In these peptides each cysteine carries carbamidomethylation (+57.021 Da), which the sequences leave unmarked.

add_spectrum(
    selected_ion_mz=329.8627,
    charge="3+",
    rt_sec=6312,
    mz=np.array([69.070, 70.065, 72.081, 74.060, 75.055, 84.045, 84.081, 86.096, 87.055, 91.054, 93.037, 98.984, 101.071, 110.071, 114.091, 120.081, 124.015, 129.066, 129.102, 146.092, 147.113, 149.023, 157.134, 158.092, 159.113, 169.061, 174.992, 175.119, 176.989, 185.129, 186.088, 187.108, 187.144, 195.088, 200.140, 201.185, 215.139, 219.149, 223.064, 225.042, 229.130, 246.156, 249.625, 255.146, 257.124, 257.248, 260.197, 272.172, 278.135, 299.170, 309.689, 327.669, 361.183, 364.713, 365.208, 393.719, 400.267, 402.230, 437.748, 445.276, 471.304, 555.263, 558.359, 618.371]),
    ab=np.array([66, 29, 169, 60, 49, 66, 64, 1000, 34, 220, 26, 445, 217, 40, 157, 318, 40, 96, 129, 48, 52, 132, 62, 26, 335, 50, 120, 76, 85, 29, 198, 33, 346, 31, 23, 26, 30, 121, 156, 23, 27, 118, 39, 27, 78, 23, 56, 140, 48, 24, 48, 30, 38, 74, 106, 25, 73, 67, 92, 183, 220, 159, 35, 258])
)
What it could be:
1) IAGQFAKPR (prob. 0.99)
Modifications: none
Precursor mass error: +0.1 ppm
Matched intensity: 42%
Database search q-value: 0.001
Order not shown by the fragments: G3-Q4
Fragment annotation: 86.096 Imm-L/I | 120.081 Imm-F | 618.371 y5 | 471.304 y4 | 101.071 Imm-Q | 272.172 y2 | 365.208 y6-17^2+ | 437.748 y8^2+ | 257.124 int(AGQ) | 175.119 y1 | 400.267 y3 | 402.230 y7^2+ | 84.045 Imm-Q-17 | 84.081 Imm-K-17 | 157.134 a2 | 309.689 y5^2+ | 70.065 Imm-P | 185.129 b2 | 255.146 y2-17 | 158.092 y1-17 | 393.719 y7-17^2+

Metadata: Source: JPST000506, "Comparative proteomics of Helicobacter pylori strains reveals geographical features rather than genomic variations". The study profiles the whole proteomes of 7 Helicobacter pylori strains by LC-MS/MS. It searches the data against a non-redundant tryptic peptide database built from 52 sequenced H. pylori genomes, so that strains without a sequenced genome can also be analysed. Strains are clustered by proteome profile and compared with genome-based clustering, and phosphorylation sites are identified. Recorded for this sample: organism: Helicobacter pylori. The digest was prepared with trypsin.